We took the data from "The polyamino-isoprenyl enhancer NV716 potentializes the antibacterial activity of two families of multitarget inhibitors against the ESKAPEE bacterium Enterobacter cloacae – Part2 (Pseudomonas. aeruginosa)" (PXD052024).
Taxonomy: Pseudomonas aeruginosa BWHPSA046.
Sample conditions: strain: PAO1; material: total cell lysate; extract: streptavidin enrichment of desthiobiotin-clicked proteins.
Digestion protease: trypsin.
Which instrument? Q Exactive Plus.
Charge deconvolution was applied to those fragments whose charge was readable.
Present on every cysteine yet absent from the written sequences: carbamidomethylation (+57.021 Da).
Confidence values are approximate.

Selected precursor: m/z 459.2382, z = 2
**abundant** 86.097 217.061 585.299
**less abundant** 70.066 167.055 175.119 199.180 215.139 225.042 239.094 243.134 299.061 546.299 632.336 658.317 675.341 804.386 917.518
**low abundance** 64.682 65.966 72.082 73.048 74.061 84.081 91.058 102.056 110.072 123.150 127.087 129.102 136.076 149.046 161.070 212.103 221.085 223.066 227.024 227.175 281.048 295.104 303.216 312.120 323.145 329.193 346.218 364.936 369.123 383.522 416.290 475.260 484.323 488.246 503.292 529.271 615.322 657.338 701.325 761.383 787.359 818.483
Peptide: IEEAEK[+43.0058]R [90%]
Mods: carbamylation on K6
Formula: C37H64N12O15
Bonds covered: 6 of 6
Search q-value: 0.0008
Neutral mass: 916.462 Da
Residues whose order the peaks leave open: none
Annotation:
- imm L/I, 86.097
- imm E, 102.056
- y1, 175.119
- a2, 215.139
- b2, 243.134
- y2-NH3, 329.193
- y2, 346.218
- y3, 475.260
- y4-NH3, 529.271
- y4, 546.299
- y5-NH3, 658.317
- y5, 675.341
- y6-NH3, 787.359
- y6, 804.386